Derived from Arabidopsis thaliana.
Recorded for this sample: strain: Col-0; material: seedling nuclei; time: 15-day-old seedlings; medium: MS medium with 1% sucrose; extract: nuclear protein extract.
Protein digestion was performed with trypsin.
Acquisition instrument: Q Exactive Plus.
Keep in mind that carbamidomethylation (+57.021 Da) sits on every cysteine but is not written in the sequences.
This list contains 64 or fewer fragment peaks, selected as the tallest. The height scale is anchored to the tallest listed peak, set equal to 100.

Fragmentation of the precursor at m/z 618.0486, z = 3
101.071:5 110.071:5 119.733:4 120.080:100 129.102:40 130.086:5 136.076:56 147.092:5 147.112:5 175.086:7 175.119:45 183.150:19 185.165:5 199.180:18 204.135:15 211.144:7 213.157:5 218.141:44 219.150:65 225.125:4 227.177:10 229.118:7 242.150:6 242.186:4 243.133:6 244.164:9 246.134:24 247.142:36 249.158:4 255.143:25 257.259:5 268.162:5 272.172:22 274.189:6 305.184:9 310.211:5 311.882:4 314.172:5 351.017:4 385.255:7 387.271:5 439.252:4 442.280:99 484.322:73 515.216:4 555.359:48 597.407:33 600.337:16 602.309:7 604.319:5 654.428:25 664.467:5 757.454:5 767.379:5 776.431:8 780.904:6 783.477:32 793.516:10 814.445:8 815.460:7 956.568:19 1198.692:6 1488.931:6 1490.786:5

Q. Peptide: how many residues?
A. The peptide is 16 residues long.

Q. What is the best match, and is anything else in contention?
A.
  IIKPLVEYLEVLGIPR, probability 0.99

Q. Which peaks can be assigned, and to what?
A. 136.076 -> immonium Y, 175.119 -> y1, 199.180 -> a2, 227.177 -> b2, 255.143 -> y2-NH3, 272.172 -> y2, 310.211 -> int PLV, 385.255 -> y3, 439.252 -> int PLVE, 442.280 -> y4, 555.359 -> y5, 654.428 -> y6, 664.467 -> b6, 783.477 -> y7, 793.516 -> b7, 956.568 -> b8, 1198.692 -> b10

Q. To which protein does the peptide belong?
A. Transcription termination factor MTERF4, chloroplastic (MTERF4, Q9ZT96), residues 286 to 301; it is shared, with other genes numbering 2.

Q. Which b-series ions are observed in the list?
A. b2, b6, b7, b8 and b10.

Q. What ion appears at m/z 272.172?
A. The peak at m/z 272.172 belongs to y2, i.e. the last 2 residues (PR), charge 1+.

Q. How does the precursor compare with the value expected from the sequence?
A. By calculation the m/z is 618.0484, which means an error of +0.3 ppm.